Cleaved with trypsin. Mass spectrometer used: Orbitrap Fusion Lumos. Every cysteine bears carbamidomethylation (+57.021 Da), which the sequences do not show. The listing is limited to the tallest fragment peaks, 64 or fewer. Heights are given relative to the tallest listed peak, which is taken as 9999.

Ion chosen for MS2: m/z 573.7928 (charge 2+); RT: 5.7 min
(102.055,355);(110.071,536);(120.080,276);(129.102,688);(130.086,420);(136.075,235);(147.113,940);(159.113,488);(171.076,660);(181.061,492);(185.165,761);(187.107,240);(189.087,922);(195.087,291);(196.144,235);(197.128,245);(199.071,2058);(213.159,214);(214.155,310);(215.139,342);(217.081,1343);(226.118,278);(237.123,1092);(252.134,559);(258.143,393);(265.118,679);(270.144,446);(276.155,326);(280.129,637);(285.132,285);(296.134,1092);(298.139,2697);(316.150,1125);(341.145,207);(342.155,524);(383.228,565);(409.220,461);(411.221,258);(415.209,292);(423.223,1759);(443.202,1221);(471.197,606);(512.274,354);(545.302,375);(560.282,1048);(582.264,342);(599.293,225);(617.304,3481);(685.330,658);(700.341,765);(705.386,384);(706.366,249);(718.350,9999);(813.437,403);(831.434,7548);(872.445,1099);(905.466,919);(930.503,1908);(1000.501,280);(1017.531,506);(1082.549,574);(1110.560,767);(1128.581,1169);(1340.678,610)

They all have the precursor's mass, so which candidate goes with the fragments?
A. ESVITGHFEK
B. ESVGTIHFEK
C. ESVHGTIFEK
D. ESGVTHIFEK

Answer: A (ESVITGHFEK). The b and y ion matches total 11 for A, 9 for B, 8 for C and 6 for D.

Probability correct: 99%
Fragment assignments: 102.055 (a1); 110.071 (imm H); 120.080 (imm F); 129.102 (y1-H2O); 130.086 (y1-NH3); 147.113 (y1); 159.113 (int SV-CO); 185.165 (int VI-CO); 187.107 (int SV); 189.087 (a2); 195.087 (int GH); 197.128 (int IT-H2O); 199.071 (b2-H2O); 213.159 (int VI); 215.139 (int IT); 217.081 (b2); 258.143 (y2-H2O); 276.155 (y2); 285.132 (int HF); 296.134 (int TGH); 298.139 (b3-H2O); 316.150 (b3); 342.155 (int GHF); 409.220 (int ITGH); 411.221 (b4-H2O); 423.223 (y3); 443.202 (int TGHF); 471.197 (int GHFE); 512.274 (b5-H2O); 560.282 (y4); 599.293 (y5-H2O); 617.304 (y5); 700.341 (y6-H2O); 718.350 (y6); 831.434 (y7); 930.503 (y8); 1000.501 (y9-NH3); 1017.531 (y9)